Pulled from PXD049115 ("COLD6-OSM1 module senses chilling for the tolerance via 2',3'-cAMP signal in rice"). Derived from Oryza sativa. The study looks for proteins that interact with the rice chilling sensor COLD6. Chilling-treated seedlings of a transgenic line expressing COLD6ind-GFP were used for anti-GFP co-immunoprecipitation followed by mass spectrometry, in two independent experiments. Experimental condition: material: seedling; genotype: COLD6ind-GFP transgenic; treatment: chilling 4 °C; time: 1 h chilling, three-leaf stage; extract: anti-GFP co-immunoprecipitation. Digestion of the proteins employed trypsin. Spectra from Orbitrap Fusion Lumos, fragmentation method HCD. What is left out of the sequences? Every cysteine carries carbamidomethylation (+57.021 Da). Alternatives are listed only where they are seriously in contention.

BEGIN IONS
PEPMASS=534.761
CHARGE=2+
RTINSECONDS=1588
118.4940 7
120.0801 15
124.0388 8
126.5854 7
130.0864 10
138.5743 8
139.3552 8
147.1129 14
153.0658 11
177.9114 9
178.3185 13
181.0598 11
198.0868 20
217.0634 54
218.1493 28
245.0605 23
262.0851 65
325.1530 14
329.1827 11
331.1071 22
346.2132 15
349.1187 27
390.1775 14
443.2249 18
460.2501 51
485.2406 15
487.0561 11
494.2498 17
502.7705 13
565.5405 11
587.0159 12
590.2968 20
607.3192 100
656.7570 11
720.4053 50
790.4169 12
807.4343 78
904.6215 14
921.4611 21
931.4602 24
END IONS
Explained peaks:
m/z 147.1129: y1
m/z 218.1493: y2
m/z 460.2501: y4
m/z 607.3192: y5
m/z 720.4053: y6
m/z 807.4343: y7
m/z 262.0851: b2
m/z 349.1187: b3
m/z 130.0864: y1-NH3
m/z 329.1827: y3-NH3
m/z 443.2249: y4-NH3
m/z 590.2968: y5-NH3
m/z 790.4169: y7-NH3
m/z 198.0868: b2-CH4SO
m/z 245.0605: b2-NH3
m/z 331.1071: b3-H2O
m/z 390.1775: int(FNQ)
m/z 120.0801: Imm-F
Leading candidate: M(+15.99)NSLFNQAK
Posterior probability: 0.99
Modifications: oxidation on M1 | Elemental formula: C45H73N13O15S | Calculated monoisotopic mass: 1067.5070 Da | Explained intensity: 65% | Bond coverage: 6 of 8 | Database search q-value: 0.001 | Measured neutral mass: 1067.507 Da